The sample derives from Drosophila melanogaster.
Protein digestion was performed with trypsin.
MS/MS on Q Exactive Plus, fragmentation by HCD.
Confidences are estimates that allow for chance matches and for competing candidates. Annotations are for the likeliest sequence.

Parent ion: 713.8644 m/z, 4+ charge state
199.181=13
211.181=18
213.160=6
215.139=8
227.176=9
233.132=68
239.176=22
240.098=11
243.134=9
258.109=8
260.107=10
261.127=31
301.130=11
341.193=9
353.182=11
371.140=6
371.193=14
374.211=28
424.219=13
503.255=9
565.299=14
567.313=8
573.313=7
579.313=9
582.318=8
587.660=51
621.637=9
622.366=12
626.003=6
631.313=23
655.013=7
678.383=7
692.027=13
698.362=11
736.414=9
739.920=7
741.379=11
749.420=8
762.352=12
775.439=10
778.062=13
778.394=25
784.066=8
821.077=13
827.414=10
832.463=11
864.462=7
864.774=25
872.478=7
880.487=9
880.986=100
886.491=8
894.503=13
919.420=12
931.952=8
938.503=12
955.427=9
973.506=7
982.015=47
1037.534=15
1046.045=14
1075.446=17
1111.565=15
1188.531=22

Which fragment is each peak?
mz,ion
341.193,y3+
622.366,y6+
736.414,y7+
864.462,y8+
739.920,y13++
775.439,y14++
832.463,y15++
880.986,y16++
587.660,y16+++
938.503,y17++
626.003,y17+++
982.015,y18++
655.013,y18+++
1046.045,y19++
1111.565,y20++
741.379,y20+++
784.066,y21+++
864.774,y23+++
261.127,b2+
374.211,b3+
503.255,b4+
631.313,b5+
762.352,b6+
872.478,y16-NH3++
973.506,y18-NH3++
1037.534,y19-NH3++
567.313,b5-CH4SO+
1075.446,b9-NH3+
233.132,a2+
199.181,internal-IL-CO
215.139,internal-LE-CO
227.176,internal-IL
240.098,internal-EQ-H2O
243.134,internal-LE
258.109,internal-EQ
260.107,internal-QM
353.182,internal-LEQ-H2O
371.193,internal-LEQ

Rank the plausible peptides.
M[Oxidation]ILEQMQSDPNAVK[Label:13C(6)15N(2)]EHLQNPAIADK[Label:13C(6)15N(2)] (0.99)

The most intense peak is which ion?
The identity of the m/z 880.986 peak is y16++: the last 16 residues (PNAVKEHLQNPAIADK), charge 2+.

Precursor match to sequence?
From the calculated m/z, 713.8618, an error of +3.7 ppm follows.